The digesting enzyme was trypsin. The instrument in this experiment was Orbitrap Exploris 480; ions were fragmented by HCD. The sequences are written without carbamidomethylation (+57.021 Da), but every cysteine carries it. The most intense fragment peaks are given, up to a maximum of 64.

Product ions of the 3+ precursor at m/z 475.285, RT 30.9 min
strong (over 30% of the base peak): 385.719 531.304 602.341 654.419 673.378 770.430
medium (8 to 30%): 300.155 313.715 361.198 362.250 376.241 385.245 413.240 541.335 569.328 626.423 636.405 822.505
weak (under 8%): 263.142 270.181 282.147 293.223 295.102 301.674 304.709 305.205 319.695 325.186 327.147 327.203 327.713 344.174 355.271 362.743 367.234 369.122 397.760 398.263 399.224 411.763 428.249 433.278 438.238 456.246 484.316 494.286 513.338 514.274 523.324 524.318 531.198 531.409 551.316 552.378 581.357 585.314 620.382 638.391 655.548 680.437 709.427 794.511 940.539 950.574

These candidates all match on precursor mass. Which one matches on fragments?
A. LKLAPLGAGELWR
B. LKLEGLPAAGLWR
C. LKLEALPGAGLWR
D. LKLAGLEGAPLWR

Best fit: B
Matched b and y ions stand at 3 for A, 17 for B, 10 for C and 3 for D.

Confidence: 0.99
Assignments: y2 at 361.20 | y4 at 531.30 | y5 at 602.34 | y5^2+ at 301.67 | y6 at 673.38 | y7 at 770.43 | y7^2+ at 385.72 | y9 at 940.54 | b3 at 355.27 | b4 at 484.32 | b5 at 541.34 | b6 at 654.42 | b6^2+ at 327.71 | b7^2+ at 376.24 | b8 at 822.51 | b8^2+ at 411.76 | b10 at 950.57 | y2-17 at 344.17 | y4-17 at 514.27 | y5-17 at 585.31 | b5-18 at 523.32 | b6-18 at 636.41 | b7-18^2+ at 367.23 | a5 at 513.34 | a6 at 626.42 | a8 at 794.51 | internal LEG-18 at 282.15 | internal LEG at 300.16 | internal LEGL at 413.24 | internal KLEG at 428.25